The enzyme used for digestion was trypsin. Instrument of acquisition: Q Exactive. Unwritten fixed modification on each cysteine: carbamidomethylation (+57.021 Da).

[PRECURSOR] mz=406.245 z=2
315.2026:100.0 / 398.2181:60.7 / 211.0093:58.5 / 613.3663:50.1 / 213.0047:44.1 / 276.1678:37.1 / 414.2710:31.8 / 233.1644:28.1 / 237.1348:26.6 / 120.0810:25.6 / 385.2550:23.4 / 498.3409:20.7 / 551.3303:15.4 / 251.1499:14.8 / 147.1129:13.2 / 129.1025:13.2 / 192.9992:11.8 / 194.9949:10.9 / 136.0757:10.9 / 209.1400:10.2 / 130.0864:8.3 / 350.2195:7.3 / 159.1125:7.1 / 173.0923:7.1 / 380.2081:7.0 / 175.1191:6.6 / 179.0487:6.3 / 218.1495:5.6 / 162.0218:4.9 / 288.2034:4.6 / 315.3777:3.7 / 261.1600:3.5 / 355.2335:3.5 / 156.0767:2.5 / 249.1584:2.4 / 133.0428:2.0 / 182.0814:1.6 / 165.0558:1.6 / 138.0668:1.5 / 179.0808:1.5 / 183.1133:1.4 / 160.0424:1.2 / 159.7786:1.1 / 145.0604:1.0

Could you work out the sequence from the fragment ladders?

The precursor's neutral mass is 810.475 Da, given m/z 406.245 and charge 2+.

y ions: C-terminus first, starting mass water plus a proton (19.018):
y1 147.1129: +128.0951 = K
y2 218.1495: +71.0366 = A
y3 315.2026: +97.0531 = P
y4 414.2710: +99.0684 = V
y5 551.3303: +137.0593 = H
Subtract the last y ion from the whole peptide (MH+): 260.15 = a gap that could be F + L/I

b ions in order from the N-terminus, measured from a proton (1.007):
b2 261.1600: +260.1527 = a gap that could be F + L/I
b3 398.2181: +137.0581 = H

The steps fix <260.1527>HVPAK, where a mass stands for residues that they leave open.

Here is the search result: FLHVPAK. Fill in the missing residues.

260.1527: FL, 260.152 by calculation
Peptide mass: 810.475 Da (calculated).

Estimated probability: 0.98
Ions assigned:
mz,ion
120.0810,F immonium
129.1025,y1-H2O
130.0864,y1-NH3
147.1129,y1
209.1400,int. HV-CO
218.1495,y2
233.1644,a2
237.1348,int. HV
251.1499,int. LH
261.1600,b2
276.1678,y5 2+
315.2026,y3
350.2195,int. LHV
380.2081,b3-H2O
398.2181,b3
414.2710,y4
551.3303,y5